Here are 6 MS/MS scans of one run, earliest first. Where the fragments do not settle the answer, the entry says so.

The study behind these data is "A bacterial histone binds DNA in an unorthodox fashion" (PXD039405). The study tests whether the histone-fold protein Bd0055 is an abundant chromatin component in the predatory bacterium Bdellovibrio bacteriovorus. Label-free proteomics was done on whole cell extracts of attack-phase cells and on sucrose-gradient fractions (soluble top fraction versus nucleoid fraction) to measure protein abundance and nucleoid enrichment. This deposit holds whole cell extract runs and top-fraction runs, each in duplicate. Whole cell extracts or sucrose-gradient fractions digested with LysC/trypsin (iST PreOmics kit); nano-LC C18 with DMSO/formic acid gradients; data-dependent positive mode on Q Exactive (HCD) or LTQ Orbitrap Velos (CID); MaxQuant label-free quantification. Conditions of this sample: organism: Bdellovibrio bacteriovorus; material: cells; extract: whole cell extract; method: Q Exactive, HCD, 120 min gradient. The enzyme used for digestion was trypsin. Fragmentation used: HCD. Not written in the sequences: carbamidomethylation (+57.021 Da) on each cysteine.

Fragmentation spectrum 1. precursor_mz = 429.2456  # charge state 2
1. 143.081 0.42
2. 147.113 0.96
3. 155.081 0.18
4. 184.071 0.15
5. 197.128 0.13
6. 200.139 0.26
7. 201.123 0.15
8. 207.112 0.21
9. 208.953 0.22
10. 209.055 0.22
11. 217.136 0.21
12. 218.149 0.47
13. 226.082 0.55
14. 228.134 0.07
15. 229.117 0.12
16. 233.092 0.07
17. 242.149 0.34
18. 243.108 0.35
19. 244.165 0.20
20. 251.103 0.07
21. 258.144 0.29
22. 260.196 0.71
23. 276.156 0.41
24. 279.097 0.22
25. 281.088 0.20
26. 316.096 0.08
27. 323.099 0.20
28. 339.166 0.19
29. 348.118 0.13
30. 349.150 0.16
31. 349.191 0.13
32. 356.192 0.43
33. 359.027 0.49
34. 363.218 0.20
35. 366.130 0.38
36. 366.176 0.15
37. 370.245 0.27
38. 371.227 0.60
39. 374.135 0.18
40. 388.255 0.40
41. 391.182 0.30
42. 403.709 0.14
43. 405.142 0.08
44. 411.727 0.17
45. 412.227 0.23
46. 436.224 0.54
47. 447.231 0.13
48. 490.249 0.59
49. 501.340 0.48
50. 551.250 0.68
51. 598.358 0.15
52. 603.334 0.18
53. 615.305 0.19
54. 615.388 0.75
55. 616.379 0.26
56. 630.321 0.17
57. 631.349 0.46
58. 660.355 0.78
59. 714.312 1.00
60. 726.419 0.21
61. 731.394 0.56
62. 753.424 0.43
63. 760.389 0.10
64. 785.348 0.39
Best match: NQNIQLK
Certainty: 98%
Ions assigned:
y1	147.11
b2-NH3	226.08
b2	243.11
y2	260.20
int QNI	356.19
y3-H2O	370.25
y3-NH3	371.23
y3	388.26
y4	501.34
y5-NH3	598.36
y5	615.39
y6-NH3	726.42
Probable co-eluting peptide: AAYDSMAK (2+, m/z 428.70): b2 143.08, y2 218.15, y3 349.19, y4 436.22, y5 551.25, y6 714.31, y7 785.35

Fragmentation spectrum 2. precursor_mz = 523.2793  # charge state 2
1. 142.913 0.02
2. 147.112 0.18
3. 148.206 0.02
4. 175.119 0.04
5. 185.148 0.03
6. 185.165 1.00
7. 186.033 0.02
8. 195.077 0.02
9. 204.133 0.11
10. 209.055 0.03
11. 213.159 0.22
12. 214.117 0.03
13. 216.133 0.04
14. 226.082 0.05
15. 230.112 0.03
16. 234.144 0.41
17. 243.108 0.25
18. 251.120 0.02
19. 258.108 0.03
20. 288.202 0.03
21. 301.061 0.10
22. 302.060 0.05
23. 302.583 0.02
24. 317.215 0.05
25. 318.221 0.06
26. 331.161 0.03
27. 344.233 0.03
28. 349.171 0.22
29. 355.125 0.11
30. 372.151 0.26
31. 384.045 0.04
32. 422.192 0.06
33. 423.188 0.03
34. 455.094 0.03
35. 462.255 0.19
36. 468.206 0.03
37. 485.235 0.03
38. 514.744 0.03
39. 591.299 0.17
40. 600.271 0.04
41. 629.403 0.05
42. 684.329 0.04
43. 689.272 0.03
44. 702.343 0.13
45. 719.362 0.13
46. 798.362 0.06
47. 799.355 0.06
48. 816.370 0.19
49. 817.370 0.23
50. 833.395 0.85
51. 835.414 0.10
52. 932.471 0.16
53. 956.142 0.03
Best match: LVNQEIDSK
Certainty: 99%
Ions assigned:
y1	147.11
a2	185.17
b2	213.16
int VN	214.12
y2-H2O	216.13
int QE-CO	230.11
y2	234.14
int NQ	243.11
int QE	258.11
y3-H2O	331.16
y3	349.17
int NQE	372.15
y4	462.26
int NQEI	485.24
y5	591.30
y6	719.36
y7-NH3	816.37
y7	833.40
y8	932.47

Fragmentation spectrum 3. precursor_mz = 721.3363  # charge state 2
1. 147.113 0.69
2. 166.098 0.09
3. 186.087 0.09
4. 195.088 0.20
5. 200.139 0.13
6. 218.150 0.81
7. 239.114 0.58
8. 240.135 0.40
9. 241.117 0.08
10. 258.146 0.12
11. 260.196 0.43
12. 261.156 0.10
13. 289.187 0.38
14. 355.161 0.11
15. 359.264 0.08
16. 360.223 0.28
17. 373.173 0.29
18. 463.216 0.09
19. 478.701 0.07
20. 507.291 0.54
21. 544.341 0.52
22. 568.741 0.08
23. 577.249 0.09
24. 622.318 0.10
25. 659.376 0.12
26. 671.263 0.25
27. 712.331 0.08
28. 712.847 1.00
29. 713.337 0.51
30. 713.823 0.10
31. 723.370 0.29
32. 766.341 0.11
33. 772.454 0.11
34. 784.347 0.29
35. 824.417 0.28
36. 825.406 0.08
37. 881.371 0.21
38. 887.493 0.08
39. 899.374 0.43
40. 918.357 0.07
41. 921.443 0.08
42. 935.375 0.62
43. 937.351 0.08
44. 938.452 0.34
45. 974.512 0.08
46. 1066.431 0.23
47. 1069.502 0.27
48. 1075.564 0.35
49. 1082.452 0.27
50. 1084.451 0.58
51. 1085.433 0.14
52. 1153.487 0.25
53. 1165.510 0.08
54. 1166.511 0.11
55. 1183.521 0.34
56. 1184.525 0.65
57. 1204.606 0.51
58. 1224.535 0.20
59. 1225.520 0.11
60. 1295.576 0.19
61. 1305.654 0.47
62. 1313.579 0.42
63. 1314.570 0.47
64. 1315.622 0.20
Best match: KEDMNTTDFAAAK
Certainty: 99%
Ions assigned:
y1	147.11
y2-H2O	200.14
y2	218.15
b2-H2O	240.14
b2-NH3	241.12
b2	258.15
y3	289.19
b3-H2O	355.16
y4	360.22
b3	373.17
y5	507.29
b10-NH3²⁺	568.74
b10²⁺	577.25
y6	622.32
parent-H2O²⁺	712.33
y7	723.37
y8	824.42
b8-NH3	918.36
y9-NH3	921.44
b8	935.38
y9	938.45
y10	1069.50
b9	1082.45
b10	1153.49
y11-H2O	1166.51
y11	1184.53
b11	1224.54
b12	1295.58
y12	1313.58

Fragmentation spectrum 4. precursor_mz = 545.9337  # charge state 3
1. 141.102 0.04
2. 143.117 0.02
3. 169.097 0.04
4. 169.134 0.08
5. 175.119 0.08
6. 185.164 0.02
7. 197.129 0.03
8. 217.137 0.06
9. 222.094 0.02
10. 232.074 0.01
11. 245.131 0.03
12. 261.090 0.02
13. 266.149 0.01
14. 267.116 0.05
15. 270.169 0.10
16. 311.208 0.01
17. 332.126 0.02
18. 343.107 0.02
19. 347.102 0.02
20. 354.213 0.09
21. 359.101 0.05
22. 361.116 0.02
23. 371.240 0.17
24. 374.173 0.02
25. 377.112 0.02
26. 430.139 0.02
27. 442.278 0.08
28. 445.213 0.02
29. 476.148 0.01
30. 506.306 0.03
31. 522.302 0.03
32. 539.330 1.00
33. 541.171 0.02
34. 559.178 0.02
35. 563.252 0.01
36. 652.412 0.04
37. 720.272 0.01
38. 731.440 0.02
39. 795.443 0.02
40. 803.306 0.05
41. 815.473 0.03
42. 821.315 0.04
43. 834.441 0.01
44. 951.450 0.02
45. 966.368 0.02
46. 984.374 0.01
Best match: LMEACDTYIPAPVR
Certainty: 99%
Ions assigned:
int PA-CO	141.10
int PA	169.10
int PV-CO	169.13
y1	175.12
int PV	197.13
a2	217.14
int AC	232.07
b2	245.13
int ME	261.09
int PAP	266.15
y5²⁺	270.17
int MEA	332.13
int EAC-H2O	343.11
int ACD	347.10
y3-NH3	354.21
int CDT-H2O	359.10
int EAC	361.12
y3	371.24
b3	374.17
int CDT	377.11
y4	442.28
b4	445.21
int EACD	476.15
y5-NH3	522.30
y5	539.33
y6	652.41
b6	720.27
b7-H2O	803.31
y7	815.47
b7	821.32
b8-H2O	966.37
b8	984.37

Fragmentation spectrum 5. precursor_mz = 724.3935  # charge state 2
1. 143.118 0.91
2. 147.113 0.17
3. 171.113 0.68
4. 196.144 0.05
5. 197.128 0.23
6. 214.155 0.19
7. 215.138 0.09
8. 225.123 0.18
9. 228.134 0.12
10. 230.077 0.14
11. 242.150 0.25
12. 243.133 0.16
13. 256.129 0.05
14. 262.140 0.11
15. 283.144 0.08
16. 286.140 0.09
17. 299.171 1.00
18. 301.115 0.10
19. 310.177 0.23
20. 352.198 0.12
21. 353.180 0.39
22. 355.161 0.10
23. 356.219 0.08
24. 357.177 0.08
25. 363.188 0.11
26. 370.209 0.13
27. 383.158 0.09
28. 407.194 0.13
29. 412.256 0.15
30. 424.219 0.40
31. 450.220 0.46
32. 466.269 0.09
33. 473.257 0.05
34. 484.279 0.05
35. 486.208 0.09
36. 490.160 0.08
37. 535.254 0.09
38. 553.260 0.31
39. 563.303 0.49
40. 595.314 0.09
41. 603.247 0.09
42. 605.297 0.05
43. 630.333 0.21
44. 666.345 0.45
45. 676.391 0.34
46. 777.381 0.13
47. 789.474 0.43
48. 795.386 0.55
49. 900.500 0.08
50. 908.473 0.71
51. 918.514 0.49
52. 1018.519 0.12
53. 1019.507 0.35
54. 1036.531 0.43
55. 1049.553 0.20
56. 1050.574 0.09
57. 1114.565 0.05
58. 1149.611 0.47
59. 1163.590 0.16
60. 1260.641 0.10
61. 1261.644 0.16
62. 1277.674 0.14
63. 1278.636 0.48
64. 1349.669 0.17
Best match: AVQLQLELENYK
Certainty: 99%
Ions assigned:
a2	143.12
y1	147.11
b2	171.11
int QL-CO	214.16
int LE-CO	215.14
int LE-H2O	225.12
int VQ	228.13
int QL	242.15
int LE	243.13
b3	299.17
y2	310.18
int LEL	356.22
int LEN	357.18
int QLQ	370.21
y3-NH3	407.19
b4	412.26
y3	424.22
int LQLE	484.28
y4-H2O	535.25
y4	553.26
y10-H2O²⁺	630.33
y5	666.35
y6-H2O	777.38
y6	795.39
y7	908.47
y8-H2O	1018.52
y8-NH3	1019.51
y8	1036.53
y9	1149.61
y10-NH3	1260.64
y10	1277.67

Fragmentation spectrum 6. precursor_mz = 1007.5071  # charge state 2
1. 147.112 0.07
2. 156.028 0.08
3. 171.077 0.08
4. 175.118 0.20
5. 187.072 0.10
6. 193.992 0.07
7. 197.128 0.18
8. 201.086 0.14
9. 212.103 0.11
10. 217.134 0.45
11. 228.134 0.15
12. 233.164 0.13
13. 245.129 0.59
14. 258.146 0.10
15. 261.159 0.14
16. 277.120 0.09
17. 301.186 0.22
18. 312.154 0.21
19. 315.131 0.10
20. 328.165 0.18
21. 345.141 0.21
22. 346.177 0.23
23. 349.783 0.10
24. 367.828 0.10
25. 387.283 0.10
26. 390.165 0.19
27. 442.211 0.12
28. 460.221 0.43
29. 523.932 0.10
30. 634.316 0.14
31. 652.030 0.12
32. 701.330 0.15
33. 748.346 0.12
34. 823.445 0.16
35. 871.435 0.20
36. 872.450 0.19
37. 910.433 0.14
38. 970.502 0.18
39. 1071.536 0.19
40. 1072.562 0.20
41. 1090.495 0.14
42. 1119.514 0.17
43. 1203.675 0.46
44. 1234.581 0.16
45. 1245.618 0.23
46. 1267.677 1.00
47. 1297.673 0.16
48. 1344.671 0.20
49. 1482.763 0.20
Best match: TGEPFTNPVTVGIMYM(+15.99)LK
Certainty: 55%
Other candidates: TGEPFTNPVTVGIM(+15.99)YMLK 35%
These differ only in where the modification sits.
Ions assigned for the leading candidate:
y1	147.11
int PFT-H2O	328.17
int PFT	346.18
y5	701.33
y7	871.44
y8	970.50
y9	1071.54
y11-CH4SO	1203.68
y11	1267.68
y13	1482.76